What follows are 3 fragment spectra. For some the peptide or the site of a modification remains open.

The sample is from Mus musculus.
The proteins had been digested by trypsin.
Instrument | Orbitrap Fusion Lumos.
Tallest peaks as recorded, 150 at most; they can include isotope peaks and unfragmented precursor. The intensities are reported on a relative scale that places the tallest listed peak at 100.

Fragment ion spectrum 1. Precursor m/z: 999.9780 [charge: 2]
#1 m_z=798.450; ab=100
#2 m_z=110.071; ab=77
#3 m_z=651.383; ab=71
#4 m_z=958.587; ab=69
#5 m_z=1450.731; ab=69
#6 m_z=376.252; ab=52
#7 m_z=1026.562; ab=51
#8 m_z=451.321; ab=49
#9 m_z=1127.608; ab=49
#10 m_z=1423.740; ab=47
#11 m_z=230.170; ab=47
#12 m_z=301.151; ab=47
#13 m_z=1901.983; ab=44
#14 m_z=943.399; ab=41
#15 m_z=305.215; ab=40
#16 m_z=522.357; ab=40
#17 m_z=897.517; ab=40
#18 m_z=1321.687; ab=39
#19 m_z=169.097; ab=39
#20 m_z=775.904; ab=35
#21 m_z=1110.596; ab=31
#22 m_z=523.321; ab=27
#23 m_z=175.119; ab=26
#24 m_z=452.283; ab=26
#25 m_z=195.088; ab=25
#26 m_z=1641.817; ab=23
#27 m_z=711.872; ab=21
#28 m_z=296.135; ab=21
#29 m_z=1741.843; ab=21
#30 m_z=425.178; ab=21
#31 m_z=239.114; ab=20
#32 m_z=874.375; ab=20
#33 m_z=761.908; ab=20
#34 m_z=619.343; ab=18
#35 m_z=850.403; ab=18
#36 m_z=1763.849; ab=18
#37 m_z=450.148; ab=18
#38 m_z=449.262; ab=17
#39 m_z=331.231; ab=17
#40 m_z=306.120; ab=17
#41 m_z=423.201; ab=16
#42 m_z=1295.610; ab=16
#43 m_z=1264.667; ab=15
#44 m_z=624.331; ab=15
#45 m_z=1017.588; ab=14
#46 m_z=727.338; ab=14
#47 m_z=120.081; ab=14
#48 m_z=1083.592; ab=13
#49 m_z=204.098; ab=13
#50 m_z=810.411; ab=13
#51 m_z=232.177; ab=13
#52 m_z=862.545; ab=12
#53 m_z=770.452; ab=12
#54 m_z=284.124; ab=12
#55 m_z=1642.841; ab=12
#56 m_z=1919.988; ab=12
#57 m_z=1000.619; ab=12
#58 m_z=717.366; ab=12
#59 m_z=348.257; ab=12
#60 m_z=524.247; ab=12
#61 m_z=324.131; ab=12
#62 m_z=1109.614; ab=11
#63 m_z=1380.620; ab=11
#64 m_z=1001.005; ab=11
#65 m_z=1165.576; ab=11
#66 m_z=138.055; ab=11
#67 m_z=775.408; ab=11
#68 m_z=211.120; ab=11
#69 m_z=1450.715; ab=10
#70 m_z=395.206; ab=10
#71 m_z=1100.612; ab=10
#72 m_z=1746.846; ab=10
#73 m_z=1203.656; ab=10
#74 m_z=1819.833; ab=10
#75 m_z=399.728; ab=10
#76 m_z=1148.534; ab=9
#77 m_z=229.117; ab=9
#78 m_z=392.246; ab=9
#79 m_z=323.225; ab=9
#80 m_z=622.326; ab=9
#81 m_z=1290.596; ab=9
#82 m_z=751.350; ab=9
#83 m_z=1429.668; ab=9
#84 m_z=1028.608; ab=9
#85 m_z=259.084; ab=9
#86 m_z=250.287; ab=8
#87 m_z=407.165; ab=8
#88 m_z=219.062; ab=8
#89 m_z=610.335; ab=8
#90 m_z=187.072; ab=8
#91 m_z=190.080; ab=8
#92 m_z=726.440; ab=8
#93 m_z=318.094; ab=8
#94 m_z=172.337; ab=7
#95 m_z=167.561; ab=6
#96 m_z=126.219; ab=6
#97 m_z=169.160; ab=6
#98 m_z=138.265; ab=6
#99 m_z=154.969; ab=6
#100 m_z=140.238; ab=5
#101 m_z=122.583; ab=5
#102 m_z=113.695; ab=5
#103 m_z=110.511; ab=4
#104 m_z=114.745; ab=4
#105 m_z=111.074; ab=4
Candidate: [+304.2071]-AFQFVETHGEVC[+45.9877]PAN (confidence 90%)
Ion assignments: 110.07 = Imm-H, 111.07 = Imm-H isotope, 120.08 = Imm-F, 187.07 = y2-NH3, 204.10 = y2, 284.12 = y3-NH3, 296.14 = internal-THG, 301.15 = y3, 305.22 = cleaved tag, 306.12 = internal-HGE-H2O, 318.09 = internal-C[+45.9877]PA, 324.13 = internal-HGE, 348.26 = a1, 376.25 = b1, 423.20 = internal-FQF, 425.18 = internal-ETHG, 450.15 = y4, 523.32 = b2, 651.38 = b3, 770.45 = a4, 775.41 = b11 2+, 798.45 = b4, 897.52 = b5, 1026.56 = b6, 1127.61 = b7, 1264.67 = b8, 1321.69 = b9, 1450.73 = b10

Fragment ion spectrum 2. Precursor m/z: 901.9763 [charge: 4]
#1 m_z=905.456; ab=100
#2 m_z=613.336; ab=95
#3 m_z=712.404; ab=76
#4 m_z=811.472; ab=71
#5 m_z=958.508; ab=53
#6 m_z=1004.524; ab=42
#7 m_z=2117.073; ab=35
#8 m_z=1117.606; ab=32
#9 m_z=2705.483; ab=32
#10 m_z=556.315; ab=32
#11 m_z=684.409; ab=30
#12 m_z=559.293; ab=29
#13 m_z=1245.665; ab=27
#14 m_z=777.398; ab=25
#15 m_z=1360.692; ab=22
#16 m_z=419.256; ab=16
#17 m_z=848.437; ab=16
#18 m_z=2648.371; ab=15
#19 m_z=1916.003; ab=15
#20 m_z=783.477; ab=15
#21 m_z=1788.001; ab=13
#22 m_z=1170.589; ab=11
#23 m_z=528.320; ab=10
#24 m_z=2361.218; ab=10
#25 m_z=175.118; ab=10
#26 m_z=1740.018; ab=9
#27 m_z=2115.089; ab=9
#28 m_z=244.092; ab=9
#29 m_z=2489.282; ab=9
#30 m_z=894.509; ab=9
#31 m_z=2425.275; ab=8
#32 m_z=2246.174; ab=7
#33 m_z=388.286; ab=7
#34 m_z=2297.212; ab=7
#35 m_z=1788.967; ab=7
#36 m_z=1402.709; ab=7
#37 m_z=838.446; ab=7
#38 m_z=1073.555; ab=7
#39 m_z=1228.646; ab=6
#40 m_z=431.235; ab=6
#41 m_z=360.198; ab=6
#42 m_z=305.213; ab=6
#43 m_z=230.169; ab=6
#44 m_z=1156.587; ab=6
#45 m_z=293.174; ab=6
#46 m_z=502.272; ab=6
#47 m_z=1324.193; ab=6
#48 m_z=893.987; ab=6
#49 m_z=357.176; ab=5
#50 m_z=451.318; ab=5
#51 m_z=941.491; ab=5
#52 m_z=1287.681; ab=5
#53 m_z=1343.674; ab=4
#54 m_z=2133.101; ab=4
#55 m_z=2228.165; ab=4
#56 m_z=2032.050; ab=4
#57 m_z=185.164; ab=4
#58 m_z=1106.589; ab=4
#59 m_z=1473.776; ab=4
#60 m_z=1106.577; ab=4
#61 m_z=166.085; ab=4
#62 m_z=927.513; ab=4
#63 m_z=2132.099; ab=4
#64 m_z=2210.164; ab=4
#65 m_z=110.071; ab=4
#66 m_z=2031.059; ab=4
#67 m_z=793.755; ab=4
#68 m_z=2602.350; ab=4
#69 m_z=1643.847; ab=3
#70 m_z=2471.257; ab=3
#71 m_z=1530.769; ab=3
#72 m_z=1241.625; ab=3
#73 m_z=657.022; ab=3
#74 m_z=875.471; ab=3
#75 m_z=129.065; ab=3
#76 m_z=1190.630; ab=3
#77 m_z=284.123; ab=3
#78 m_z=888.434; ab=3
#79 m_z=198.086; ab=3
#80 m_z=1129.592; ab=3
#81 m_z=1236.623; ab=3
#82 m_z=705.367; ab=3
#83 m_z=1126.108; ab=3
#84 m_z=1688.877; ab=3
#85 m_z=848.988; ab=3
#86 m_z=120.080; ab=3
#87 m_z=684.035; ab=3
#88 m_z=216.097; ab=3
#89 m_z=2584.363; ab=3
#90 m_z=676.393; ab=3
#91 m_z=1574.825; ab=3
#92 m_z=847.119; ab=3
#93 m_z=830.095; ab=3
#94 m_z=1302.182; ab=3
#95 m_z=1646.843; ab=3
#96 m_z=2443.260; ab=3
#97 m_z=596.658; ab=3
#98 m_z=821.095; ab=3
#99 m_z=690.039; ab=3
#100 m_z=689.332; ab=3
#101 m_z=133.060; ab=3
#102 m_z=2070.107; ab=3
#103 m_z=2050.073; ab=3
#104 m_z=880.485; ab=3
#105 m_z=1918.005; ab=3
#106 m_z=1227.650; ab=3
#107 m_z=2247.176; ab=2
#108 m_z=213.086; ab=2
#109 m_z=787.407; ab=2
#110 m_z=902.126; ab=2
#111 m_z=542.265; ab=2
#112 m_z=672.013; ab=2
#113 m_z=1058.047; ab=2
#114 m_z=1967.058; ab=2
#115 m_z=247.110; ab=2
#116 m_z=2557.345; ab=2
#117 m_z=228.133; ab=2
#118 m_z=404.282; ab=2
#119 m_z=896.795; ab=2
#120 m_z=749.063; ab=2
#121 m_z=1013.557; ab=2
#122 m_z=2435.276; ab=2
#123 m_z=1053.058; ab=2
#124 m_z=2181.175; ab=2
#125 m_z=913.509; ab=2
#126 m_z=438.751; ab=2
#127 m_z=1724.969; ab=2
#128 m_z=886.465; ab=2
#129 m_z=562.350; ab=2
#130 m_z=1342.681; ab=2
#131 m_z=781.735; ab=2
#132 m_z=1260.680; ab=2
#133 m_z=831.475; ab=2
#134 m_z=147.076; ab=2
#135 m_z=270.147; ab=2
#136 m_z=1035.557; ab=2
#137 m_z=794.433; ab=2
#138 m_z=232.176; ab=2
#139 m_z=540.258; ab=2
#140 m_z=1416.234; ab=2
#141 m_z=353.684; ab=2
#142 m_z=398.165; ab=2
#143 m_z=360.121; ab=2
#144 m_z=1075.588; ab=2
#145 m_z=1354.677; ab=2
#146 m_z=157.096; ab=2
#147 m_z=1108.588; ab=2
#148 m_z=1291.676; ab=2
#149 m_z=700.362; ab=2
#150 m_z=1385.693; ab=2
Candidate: [+304.2071]-NHGVVM[+15.9949]PDANK[+304.2071]ENTLN[+0.9840]QLVGAAFGAAGQR (confidence 98%)
Share of listed intensity explained: 70% | Cleavages seen: 25 of 28 | Protein's organism: Mus musculus
Ion assignments: 110.07 = Imm-H, 120.08 = Imm-F, 129.07 = internal-GA, 157.10 = internal-GV, 175.12 = y1, 198.09 = internal-NT-H2O, 213.09 = internal-PD, 216.10 = internal-NT, 228.13 = internal-VGA, 244.09 = internal-EN, 247.11 = internal-VM[+15.9949], 270.15 = b2-NH3 2+, 284.12 = internal-PDA, 305.21 = cleaved tag, 353.68 = y7 2+, 357.18 = internal-LN[+0.9840]Q, 360.12 = internal-M[+15.9949]PD, 360.20 = y3, 398.17 = internal-PDAN, 419.26 = b1, 431.24 = y4, 502.27 = y5, 528.32 = a2, 542.27 = y6-NH3, 556.32 = b2, 559.29 = y6, 562.35 = internal-K[+304.2071]E, 596.66 = b11 3+, 613.34 = b3, 676.39 = internal-NK[+304.2071]E, 684.41 = a4, 689.33 = y7-NH3, 712.40 = b4, 749.06 = b15 3+, 777.40 = y8, 783.48 = a5, 787.41 = b16 3+, 811.47 = b5, 830.10 = b17 3+, 848.44 = y9, 888.43 = y10-NH3, 894.51 = b6-CH4SO, 905.46 = y10, 958.51 = b6, 1004.52 = y11, 1058.05 = b14-NH3 2+, 1106.59 = b8-CH4SO, 1117.61 = y12, 1170.59 = b8, 1228.65 = y13-NH3, 1241.63 = b9, 1245.67 = y13, 1291.68 = b10-CH4SO, 1324.19 = y23 2+, 1343.67 = y14-NH3, 1360.69 = y14, 1473.78 = y15, 1574.83 = y16, 1688.88 = y17, 1967.06 = b13-CH4SO, 2031.06 = b13, 2032.05 = b13 isotope, 2115.09 = b14-NH3, 2132.10 = b14, 2133.10 = b14 isotope, 2181.18 = b15-CH4SO, 2228.17 = b15-NH3, 2435.28 = y21, 2471.26 = b17-NH3

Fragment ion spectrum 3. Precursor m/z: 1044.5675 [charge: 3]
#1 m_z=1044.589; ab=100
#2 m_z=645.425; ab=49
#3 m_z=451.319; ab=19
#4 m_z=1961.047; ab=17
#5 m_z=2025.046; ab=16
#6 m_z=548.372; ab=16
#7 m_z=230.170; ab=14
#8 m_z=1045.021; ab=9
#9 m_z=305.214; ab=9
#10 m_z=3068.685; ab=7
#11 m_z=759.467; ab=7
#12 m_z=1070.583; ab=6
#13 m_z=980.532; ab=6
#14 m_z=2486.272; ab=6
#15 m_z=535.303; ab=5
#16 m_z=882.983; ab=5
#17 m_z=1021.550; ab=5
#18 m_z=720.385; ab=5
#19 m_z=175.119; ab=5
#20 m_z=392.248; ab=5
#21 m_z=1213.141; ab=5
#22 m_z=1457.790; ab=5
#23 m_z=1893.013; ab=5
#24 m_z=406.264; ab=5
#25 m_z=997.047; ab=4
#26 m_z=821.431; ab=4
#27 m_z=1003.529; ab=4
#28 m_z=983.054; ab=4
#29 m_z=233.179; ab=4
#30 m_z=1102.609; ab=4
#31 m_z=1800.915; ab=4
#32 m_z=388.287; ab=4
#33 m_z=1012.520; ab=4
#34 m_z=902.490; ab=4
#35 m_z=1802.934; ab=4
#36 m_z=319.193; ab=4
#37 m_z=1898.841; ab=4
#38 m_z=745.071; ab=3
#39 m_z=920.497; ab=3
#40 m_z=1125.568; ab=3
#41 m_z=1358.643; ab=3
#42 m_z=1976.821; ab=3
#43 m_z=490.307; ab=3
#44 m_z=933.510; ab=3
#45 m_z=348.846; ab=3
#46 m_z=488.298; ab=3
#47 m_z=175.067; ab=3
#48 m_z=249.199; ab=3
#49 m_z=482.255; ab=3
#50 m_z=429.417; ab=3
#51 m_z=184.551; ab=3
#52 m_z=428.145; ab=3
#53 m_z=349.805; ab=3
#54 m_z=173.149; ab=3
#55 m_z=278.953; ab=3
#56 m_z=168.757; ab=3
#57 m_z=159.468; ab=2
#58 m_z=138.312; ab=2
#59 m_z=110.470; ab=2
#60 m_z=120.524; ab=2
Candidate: [+304.2071]-TEGGATVTVK[+304.2071]DD[-18.0106]QVFSM[+15.9949]NPPK[+304.2071] (confidence 45%); [+304.2071]-TEGGATVTVK[+304.2071]D[-18.0106]DQVFSM[+15.9949]NPPK[+304.2071] (confidence 40%)
The site of the modification is ambiguous.
Protein's organism: Mus musculus
Ion assignments, assuming the first: 305.21 = cleaved tag, 406.26 = b1, 451.32 = y1, 535.30 = b2, 548.37 = y2, 645.43 = y3, 720.39 = b5, 759.47 = y4, 821.43 = b6, 882.98 = b12 2+, 902.49 = b7-H2O, 920.50 = b7, 1003.53 = b8-H2O, 1021.55 = b8, 1102.61 = b9-H2O, 1893.01 = b13